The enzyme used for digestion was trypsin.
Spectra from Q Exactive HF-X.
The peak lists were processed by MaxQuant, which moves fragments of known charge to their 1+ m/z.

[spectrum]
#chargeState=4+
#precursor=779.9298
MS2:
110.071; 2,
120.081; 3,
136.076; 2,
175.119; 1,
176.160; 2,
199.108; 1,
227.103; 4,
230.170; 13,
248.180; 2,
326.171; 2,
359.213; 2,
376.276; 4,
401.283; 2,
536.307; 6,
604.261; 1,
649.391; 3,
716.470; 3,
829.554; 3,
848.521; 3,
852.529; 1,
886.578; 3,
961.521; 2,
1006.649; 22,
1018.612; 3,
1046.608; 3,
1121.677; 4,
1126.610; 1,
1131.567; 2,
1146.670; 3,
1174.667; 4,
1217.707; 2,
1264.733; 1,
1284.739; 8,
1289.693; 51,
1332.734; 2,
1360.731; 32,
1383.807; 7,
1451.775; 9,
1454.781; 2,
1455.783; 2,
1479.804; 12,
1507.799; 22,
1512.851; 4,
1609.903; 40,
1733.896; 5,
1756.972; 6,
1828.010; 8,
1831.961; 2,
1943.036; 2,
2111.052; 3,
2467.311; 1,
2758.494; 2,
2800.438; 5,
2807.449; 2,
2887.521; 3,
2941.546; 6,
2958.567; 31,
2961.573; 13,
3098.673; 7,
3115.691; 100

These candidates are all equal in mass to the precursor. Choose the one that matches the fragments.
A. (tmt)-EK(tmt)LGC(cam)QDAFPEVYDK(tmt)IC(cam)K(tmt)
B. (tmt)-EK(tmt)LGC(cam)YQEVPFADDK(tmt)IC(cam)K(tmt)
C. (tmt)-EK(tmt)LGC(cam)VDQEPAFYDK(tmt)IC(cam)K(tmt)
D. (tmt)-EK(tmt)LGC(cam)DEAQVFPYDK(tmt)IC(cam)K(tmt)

The answer is A.

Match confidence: near certain, 99%
Explained peaks:
mz,ion
1289.693,b7
1609.903,y9
1360.731,b8
1006.649,y4
1507.799,b9
230.170,cleaved tag
1479.804,a9
1284.739,y6
1828.010,y11
1383.807,y7
536.307,y2
1756.972,y10
1733.896,b11
227.103,internal PE
1512.851,y8
1174.667,b6
376.276,y1
1121.677,y5
649.391,y3
1046.608,b5
1018.612,a5
2111.052,b14
120.081,imm. F
829.554,b3
716.470,b2
1146.670,a6
886.578,b4
1943.036,y12
1332.734,a8
359.213,b1
2758.494,y17
326.171,internal PEV
136.076,imm. Y
961.521,internal PEVYDK(tmt)
199.108,internal PE-CO
604.261,internal PEVYD